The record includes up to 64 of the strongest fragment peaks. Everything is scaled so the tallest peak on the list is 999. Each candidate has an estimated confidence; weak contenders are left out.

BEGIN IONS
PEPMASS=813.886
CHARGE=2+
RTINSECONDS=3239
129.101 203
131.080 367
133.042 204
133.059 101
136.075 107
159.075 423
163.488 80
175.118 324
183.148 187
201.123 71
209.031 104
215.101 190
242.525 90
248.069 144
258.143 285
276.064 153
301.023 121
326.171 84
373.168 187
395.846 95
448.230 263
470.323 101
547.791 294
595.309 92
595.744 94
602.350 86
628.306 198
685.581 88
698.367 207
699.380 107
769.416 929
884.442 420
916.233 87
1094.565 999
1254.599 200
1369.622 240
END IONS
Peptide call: SAVDC[+57.0215]PIDAHLC[+57.0215]LR
Assignment confidence: 99%
PTMs: carbamidomethylation on C5 and carbamidomethylation on C12; Elemental formula: C67H111N21O22S2; Calculated monoisotopic mass: 1625.7654 Da; Matched intensity: 74%; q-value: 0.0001; Protein match: PilZ domain-containing protein (NITMOv2_1315, A0A0K2G9W6); Organism: Nitrospira moscoviensis
Ion assignments: 175.12 y1, 448.23 y3, 698.37 y5, 769.42 y6, 884.44 y7, 1094.57 y9, 547.79 y9^2, 1254.60 y10, 1369.62 y11, 159.08 b2, 258.14 b3, 373.17 b4, 131.08 a2, 215.10 int(VD), 248.07 int(DC[+57.0215]-CO), 276.06 int(DC[+57.0215]), 133.04 immonium C(cam)

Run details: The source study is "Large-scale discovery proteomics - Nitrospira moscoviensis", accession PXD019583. The sample was prepared from Nitrospira moscoviensis. Sample conditions: run type: fraction series; strain: M-1; genome: NZ_CP011801.1; material: cells; medium: NOB mineral salts medium with nitrite; setting: membrane bioreactor, steady state; extract: soluble protein fraction, high pH reversed-phase fractionated; fraction: high pH fraction 4. Cleaved with trypsin. Instrument | Q Exactive.